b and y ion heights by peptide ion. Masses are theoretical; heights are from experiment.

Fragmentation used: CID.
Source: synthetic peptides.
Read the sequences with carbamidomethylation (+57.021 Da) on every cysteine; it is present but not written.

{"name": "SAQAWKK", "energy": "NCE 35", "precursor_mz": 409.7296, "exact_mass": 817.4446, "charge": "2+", "msms": [[147.113,24,"y1"],[159.076,36,"b2"],[266.666,1,"y4(2+)"],[275.208,14,"y2"],[287.135,15,"b3"],[330.695,57,"y5(2+)"],[336.677,3,"b6(2+)"],[358.172,25,"b4"],[366.214,42,"y6(2+)"],[461.287,35,"y3"],[532.324,100,"y4"],[544.251,24,"b5"],[660.383,78,"y5"],[672.346,12,"b6"],[731.420,3,"y6"]]}

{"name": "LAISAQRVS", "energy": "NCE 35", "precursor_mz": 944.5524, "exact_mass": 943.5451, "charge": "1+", "msms": [[298.213,2,"b3"],[361.219,2,"y3"],[385.245,3,"b4"],[456.282,5,"b5"],[489.278,3,"y4"],[560.315,7,"y5"],[584.340,11,"b6"],[647.347,6,"y6"],[740.441,12,"b7"],[760.431,6,"y7"],[839.510,100,"b8"]]}

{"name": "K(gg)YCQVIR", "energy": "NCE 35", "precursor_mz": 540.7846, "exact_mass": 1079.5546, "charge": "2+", "msms": [[175.119,14,"y1"],[288.203,21,"y2"],[338.184,1,"y5(2+)"],[387.271,15,"y3"],[406.208,29,"b2"],[419.716,1,"y6(2+)"],[515.330,23,"y4"],[566.239,11,"b3"],[675.361,100,"y5"],[694.298,4,"b4"],[793.366,15,"b5"],[838.424,17,"y6"],[906.450,22,"b6"]]}